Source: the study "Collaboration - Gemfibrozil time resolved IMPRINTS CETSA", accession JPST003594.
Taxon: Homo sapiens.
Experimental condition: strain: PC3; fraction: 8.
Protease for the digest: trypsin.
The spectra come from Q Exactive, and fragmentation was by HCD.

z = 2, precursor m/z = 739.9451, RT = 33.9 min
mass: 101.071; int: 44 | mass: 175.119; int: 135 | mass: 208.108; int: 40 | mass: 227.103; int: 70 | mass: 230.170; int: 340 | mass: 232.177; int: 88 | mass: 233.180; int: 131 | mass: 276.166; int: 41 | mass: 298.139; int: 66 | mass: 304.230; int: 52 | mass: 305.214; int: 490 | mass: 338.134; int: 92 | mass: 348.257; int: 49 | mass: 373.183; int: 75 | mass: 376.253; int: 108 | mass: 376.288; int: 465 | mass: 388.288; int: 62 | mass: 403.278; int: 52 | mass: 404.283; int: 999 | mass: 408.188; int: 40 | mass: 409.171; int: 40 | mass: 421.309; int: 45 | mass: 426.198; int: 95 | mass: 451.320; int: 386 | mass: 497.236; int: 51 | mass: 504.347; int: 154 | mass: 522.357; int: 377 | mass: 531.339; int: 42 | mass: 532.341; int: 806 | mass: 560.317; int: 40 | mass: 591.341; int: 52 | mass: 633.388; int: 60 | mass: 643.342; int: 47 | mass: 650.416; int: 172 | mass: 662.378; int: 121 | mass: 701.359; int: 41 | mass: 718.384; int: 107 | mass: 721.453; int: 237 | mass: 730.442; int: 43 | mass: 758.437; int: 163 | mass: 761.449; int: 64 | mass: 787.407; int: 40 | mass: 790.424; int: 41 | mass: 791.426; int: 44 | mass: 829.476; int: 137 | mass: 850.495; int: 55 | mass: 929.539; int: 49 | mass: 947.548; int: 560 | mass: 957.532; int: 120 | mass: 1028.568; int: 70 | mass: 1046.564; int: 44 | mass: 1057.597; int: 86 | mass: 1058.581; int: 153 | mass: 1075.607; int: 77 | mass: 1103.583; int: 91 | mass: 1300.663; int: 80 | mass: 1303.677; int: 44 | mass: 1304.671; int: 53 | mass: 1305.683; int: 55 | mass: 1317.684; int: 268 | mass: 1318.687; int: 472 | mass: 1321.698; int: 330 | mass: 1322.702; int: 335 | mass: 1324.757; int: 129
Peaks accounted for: 451.320 = y1+; 522.357 = y2+; 650.416 = y3+; 721.453 = y4+; 850.495 = y5+; 947.548 = y6+; 1075.607 = y7+; 404.283 = b1+; 532.341 = b2+; 758.437 = b4+; 829.476 = b5+; 957.532 = b6+; 1028.568 = b7+; 633.388 = y3-NH3+; 929.539 = y6-H2O+; 1057.597 = y7-H2O+; 1058.581 = y7-NH3+; 376.288 = a1+; 504.347 = a2+; 730.442 = a4+; 227.103 = PE internal; 298.139 = PEA internal; 426.198 = QPEA internal; 497.236 = PEAQA internal; 101.071 = imm. Q; 305.214 = whole tag
Call: [+304.2071]-VQPEAQAK[+304.2071]
Conf.: 0.99
Intensity explained: 60%
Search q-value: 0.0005
Protein match: Proteasome activator complex subunit 1 (PSME1, Q06323)
Neutral mass: 1477.876 Da
Residues whose order the peaks leave open: none